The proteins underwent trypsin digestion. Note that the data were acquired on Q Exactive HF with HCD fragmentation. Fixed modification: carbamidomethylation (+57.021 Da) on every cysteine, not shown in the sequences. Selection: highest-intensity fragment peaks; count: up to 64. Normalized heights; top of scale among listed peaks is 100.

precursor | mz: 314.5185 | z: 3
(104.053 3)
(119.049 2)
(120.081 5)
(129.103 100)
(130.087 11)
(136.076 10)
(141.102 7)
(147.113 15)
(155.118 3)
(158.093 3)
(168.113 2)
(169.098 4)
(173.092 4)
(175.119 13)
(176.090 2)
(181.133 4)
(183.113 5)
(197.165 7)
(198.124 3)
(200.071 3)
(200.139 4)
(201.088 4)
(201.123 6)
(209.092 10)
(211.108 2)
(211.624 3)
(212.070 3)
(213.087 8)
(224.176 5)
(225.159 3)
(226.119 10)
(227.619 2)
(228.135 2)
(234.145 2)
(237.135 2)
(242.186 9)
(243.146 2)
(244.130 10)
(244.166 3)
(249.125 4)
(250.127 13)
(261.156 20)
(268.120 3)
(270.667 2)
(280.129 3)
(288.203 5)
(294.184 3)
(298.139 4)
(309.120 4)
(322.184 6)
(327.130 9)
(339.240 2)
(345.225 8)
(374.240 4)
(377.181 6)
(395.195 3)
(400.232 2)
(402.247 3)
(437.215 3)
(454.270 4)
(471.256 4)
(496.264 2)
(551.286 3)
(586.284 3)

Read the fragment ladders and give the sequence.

The uncharged mass of the precursor at m/z 314.5185 (3+) is 940.534 Da.

From a start of water plus a proton (19.018), the y ions read from the C-terminal end:
y1 147.113: +128.095 = K
y2 261.156: +114.043 = N
y3 374.240: +113.084 = L/I
Mass difference, last y ion to MH+: 567.30 = an open gap

b-ion ladder, read starting at the N-terminus, from a single proton (1.007):
b2 242.186: +241.179 = a gap that could be K + L/I
b3 339.240: +97.054 = P
b4 454.270: +115.030 = D

From b 454.270, y 374.240 and the neutral mass: 114.04 = N

Together the steps give [241.179 Da]PDNLNK, with each open stretch written as its mass. Any L could be I.

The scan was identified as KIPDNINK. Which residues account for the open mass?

- KI: calculated 241.179, observed 241.179
The peptide's calculated mass is 940.534 Da.

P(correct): 0.99
Assignments:
mz,ion
147.113,y1+
261.156,y2+
374.240,y3+
242.186,b2+
339.240,b3+
454.270,b4+
129.103,y1-H2O+
130.087,y1-NH3+
243.146,y2-H2O+
244.130,y2-NH3+
471.256,y4-NH3+
586.284,y5-NH3+
224.176,b2-H2O+
225.159,b2-NH3+
551.286,b5-NH3+
327.130,int. PDN